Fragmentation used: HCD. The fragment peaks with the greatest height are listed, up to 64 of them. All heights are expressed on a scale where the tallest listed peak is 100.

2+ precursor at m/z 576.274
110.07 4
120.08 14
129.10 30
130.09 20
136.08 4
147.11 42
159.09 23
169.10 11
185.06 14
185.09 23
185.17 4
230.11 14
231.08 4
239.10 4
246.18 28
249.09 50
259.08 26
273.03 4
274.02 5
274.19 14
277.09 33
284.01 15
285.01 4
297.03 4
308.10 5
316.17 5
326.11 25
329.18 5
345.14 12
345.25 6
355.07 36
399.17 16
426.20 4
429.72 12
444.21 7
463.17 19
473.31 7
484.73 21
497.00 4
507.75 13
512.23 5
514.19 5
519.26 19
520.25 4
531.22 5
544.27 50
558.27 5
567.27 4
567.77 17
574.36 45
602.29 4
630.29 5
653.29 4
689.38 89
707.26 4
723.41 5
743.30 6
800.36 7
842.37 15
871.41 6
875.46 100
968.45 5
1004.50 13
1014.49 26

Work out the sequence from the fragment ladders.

Neutral mass 1150.533 Da (precursor m/z 576.274, 2+).

y ladder from the C-terminus, baseline water + proton = 19.018:
y1 147.11: +128.09 = K
y2 246.18: +99.07 = V
y3 345.25: +99.07 = V
y4 473.31: +128.06 = Q
y5 574.36: +101.05 = T
y6 689.38: +115.02 = D
y7 875.46: +186.08 = W
y8 1004.50: +129.04 = E
Whole peptide (MH+) minus the last y ion: 147.04 = M(+15.99)

The b-ion series, read from the N-terminus, with a start of 1.007 (one proton):
b2 277.09: +276.08 = a gap consistent with E + M(+15.99)
b3 463.17: +186.08 = W

The matching sequence is M[Oxidation]EWDTQVVK, which has a calculated mass of 1150.533 Da.

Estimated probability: 99%
Assigned peaks:
129.10,y1-18
130.09,y1-17
147.11,y1
159.09,imm W
230.11,internal TQ
246.18,y2
249.09,a2
259.08,b2-18
277.09,b2
329.18,internal TQV
345.14,internal DTQ
345.25,y3
399.17,b3-64
429.72,y7-17(2+)
444.21,internal DTQV
463.17,b3
473.31,y4
514.19,b4-64
531.22,internal WDTQ
544.27,prec-64(2+)
567.27,prec-18(2+)
567.77,prec-17(2+)
574.36,y5
689.38,y6
743.30,b6-64
842.37,b7-64
875.46,y7
1004.50,y8